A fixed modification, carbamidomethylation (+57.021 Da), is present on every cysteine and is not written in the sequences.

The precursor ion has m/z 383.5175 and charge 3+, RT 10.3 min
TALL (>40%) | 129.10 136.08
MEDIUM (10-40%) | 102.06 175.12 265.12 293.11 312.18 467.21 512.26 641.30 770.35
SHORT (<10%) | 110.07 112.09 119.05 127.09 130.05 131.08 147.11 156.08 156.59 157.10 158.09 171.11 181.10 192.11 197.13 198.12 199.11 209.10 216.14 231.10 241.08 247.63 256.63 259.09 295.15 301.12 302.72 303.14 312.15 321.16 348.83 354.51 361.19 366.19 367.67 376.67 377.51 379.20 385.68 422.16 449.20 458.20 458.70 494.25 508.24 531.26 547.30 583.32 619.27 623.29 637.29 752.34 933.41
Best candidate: SKYEEEAHR
Match confidence: confident, 99%
Elemental formula: C48H73N15O18
Share of listed intensity explained: 72%
Cleavages seen: 8 of 8
Organism: Homo sapiens
Order taken from the database: none
Peak identities: {"136.08": "Imm-Y", "641.30": "y5", "265.12": "YE-28 internal", "175.12": "y1", "312.18": "y2", "102.06": "Imm-E", "770.35": "y6", "467.21": "y7(2+)", "293.11": "YE internal", "512.26": "y4", "192.11": "y3(2+)", "216.14": "b2", "110.07": "Imm-H", "376.67": "y6-18(2+)", "156.59": "y2(2+)", "247.63": "y4-18(2+)", "623.29": "y5-18", "752.34": "y6-18", "312.15": "y5-18(2+)", "385.68": "y6(2+)", "198.12": "b2-18", "241.08": "EE-18 internal", "494.25": "y4-18", "377.51": "prec-18(3+)", "422.16": "YEE internal", "637.29": "b5", "458.70": "y7-17(2+)", "379.20": "b3", "508.24": "b4", "112.09": "Imm-R-17", "531.26": "y8(2+)", "199.11": "b2-17", "619.27": "b5-18", "354.51": "y8(3+)", "259.09": "EE internal", "361.19": "b3-18", "256.63": "y4(2+)", "295.15": "y2-17", "231.10": "EE-28 internal", "209.10": "AH internal", "366.19": "y3-17", "181.10": "b3-18(2+)", "321.16": "y5(2+)", "458.20": "y7-18(2+)", "158.09": "y1-17", "933.41": "y7"}

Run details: organism=Homo sapiens. Enzymatic digestion was performed using trypsin. Fragment ions were generated by HCD.